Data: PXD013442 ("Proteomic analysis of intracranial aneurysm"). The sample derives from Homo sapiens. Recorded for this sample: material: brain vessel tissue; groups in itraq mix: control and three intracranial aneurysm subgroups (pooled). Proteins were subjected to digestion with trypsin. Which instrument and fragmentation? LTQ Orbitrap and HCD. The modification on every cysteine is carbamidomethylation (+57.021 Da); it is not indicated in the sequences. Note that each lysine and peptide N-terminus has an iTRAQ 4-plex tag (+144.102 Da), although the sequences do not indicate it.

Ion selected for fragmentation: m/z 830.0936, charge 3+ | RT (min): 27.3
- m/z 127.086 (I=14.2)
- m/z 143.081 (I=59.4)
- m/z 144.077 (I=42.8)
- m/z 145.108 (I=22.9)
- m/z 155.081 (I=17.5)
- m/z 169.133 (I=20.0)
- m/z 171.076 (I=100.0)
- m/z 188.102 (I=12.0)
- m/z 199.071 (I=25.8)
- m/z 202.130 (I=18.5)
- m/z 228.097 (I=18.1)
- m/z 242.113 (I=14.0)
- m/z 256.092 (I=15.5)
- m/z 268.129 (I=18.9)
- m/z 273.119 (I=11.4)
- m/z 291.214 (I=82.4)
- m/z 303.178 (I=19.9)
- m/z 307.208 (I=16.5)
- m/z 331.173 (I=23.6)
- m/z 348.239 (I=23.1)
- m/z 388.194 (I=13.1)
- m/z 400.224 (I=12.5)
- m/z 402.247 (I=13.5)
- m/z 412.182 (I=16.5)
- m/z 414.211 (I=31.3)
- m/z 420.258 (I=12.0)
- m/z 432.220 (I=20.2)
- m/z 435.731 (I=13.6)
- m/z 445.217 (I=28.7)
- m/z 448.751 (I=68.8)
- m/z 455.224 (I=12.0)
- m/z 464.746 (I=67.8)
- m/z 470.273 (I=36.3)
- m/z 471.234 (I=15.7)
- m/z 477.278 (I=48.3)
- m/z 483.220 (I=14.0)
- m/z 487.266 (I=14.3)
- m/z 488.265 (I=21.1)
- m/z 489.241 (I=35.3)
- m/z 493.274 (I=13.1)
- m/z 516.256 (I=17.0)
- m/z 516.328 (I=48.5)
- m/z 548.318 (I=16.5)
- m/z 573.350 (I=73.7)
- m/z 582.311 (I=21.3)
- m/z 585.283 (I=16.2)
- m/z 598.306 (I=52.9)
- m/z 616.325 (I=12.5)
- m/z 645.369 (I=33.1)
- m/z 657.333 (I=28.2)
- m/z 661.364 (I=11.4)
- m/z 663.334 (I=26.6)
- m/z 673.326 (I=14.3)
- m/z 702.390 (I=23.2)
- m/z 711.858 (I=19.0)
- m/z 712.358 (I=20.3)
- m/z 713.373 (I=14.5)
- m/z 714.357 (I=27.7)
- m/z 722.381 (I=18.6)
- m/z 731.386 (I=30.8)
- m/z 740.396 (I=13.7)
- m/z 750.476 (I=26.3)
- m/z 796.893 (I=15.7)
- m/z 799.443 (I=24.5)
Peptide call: GETGPAGRP[+15.9949]GEVGPP[+15.9949]GPPGPAGEK
Match probability: 0.70
Measured neutral mass: 2487.259 Da
Annotated peaks:
291.214  y1
420.258  y2
477.278  y3
548.318  y4
645.369  y5
702.390  y6
799.443  y7
400.224  y7++
448.751  y8++
582.311  y11++
202.130  b1
331.173  b2
432.220  b3
489.241  b4
657.333  b6
714.357  b7
435.731  b8++
585.283  b11++
663.334  b13++
711.858  b14++
796.893  b16++
402.247  y2-H2O
414.211  b3-H2O
471.234  b4-H2O
303.178  a2
268.129  int(GPP[+15.9949])
145.108  tag ion
712.358  b14++ 13C